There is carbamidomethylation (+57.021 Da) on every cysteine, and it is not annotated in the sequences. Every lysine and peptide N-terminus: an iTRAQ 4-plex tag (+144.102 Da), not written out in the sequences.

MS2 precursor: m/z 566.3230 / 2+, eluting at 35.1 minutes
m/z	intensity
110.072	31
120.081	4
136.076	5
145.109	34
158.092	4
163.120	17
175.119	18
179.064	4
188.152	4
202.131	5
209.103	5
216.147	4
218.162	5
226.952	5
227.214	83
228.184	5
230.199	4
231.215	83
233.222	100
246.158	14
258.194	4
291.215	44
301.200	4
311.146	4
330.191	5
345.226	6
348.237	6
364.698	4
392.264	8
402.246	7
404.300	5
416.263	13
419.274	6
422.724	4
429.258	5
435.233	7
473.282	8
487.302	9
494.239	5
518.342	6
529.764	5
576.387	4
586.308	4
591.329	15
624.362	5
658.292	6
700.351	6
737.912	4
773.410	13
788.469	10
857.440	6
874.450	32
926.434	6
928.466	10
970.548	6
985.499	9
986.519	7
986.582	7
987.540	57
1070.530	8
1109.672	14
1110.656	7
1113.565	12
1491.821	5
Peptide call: LTGAHYGLR [0.99]
Elemental formula: C48[13C]3H82N15[15N]O13; Calculated monoisotopic mass: 1130.6318 Da; Precursor mass error: -0.3 ppm; Share of listed intensity explained: 22%; Backbone bonds with an ion: 8 of 8
Peak labels:
  175.119 y1 +R
  345.226 y3 +GL
  773.410 y7
  874.450 y8 +T
  258.194 b1 +L
  416.263 b3 +TG
  487.302 b4 +A
  624.362 b5 +H
  422.724 b7(2+) +YG
  158.092 y1-NH3
  857.440 y8-NH3
  230.199 a1
  110.072 H immonium
  136.076 Y immonium
  145.109 whole tag

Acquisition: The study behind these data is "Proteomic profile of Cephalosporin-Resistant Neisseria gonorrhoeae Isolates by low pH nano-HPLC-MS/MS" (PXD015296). Origin (species): Neisseria gonorrhoeae. Sample conditions: material: cells; medium: GC agar; time: 20 h growth; extract: whole-cell lysate, tryptic peptides; itraq channels: reference strain ATCC 49226 (114) and three cephalosporin-resistant clinical isolates (115, 116, 117). Protease used: trypsin. Mass spectrometer used: Q Exactive.